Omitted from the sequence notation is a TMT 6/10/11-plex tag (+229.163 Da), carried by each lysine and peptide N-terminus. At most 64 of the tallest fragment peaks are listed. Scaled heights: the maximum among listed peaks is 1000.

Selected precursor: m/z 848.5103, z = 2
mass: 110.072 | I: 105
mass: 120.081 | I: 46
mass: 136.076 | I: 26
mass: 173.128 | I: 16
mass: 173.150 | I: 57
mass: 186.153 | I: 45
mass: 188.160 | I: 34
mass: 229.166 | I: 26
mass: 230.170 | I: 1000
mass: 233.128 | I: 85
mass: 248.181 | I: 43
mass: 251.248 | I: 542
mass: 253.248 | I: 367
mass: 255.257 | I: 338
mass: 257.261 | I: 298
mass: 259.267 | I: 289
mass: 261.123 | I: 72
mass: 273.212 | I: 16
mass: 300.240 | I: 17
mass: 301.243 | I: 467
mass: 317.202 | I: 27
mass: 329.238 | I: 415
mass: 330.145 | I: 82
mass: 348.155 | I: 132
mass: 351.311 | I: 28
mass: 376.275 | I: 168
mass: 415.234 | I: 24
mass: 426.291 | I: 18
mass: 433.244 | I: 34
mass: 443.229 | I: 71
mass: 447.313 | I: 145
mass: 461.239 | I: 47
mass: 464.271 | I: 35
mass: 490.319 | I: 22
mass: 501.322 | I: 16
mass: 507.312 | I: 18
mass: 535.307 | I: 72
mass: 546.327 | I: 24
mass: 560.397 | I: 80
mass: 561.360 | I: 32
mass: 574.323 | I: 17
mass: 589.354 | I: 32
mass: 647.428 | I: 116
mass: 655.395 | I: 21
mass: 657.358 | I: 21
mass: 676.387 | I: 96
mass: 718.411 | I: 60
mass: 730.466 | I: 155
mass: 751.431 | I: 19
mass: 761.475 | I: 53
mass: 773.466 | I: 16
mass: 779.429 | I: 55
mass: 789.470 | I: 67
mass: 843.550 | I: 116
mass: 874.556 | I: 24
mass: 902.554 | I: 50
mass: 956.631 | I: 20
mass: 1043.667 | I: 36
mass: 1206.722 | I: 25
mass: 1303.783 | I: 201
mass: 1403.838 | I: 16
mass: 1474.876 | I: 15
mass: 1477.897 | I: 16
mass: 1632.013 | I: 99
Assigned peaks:
* 136.076 = Imm-Y
* 230.170 = whole tag
* 301.243 = a1
* 329.238 = b1
* 330.145 = internal-PYS-H2O
* 348.155 = internal-PYS
* 376.275 = y1
* 426.291 = b2
* 447.313 = y2
* 461.239 = internal-PYSI
* 560.397 = y3
* 561.360 = a3
* 574.323 = internal-PYSIL
* 589.354 = b3
* 647.428 = y4
* 676.387 = b4
* 730.466 = y5-CH4SO
* 761.475 = a5
* 789.470 = b5
* 843.550 = y6-CH4SO
* 874.556 = a6
* 902.554 = b6
* 956.631 = y7-CH4SO
* 1043.667 = y8-CH4SO
* 1206.722 = y9-CH4SO
* 1303.783 = y10-CH4SO
Peptide matches:
1. VPYSILM[+15.9949]SLAK	99%
Calculated mass: 1695.0047 Da
Precursor error: +0.8 ppm
Intensity explained: 54%
Bond coverage: 10 of 10
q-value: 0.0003
Protein match: Water stress and hypersensitive response domain-containing protein (KIW84_045346, A0A9D5AWM0)
Residues: 96-106
Taxon: Pisum sativum
Stretches of unproven order: none

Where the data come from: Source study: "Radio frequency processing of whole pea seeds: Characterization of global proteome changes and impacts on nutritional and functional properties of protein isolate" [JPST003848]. Source species: Lathyrus oleraceus subsp. oleraceus. Sample conditions: material: seed protein isolate. Proteolytic enzyme: trypsin. What were the spectra measured on? Q Exactive.